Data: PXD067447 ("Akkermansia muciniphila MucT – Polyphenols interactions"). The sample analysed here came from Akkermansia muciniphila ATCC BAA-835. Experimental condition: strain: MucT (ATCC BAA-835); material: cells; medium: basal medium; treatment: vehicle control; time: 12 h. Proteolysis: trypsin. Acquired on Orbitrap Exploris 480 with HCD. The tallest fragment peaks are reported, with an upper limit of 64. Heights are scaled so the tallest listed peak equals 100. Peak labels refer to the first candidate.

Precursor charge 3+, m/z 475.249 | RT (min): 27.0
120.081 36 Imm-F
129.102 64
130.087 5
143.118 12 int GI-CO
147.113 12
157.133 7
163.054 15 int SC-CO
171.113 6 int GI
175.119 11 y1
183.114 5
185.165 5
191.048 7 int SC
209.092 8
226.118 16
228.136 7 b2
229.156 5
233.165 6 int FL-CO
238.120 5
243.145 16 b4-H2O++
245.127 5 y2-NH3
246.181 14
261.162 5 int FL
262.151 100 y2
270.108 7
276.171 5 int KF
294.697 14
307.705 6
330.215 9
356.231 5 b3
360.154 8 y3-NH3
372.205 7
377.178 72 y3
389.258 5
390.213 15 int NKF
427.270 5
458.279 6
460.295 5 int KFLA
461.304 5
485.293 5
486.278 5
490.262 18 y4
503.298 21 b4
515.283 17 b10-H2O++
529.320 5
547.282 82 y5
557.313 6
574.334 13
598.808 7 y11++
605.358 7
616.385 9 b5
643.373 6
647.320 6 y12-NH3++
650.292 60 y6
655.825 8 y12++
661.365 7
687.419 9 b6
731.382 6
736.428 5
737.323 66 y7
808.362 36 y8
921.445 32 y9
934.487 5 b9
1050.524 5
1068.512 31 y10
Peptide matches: {"INKFLASCGIDSR": "99%"}
Modifications: none | Calculated mass: 1422.7289 Da | Share of listed intensity explained: 73% | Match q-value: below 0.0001 | Source protein: Pseudouridine synthase (Amuc_0242, B2UMD6) | Protein positions: 16-28 | Species: Akkermansia muciniphila | Measured neutral mass: 1422.725 Da | Stretches of unproven order: none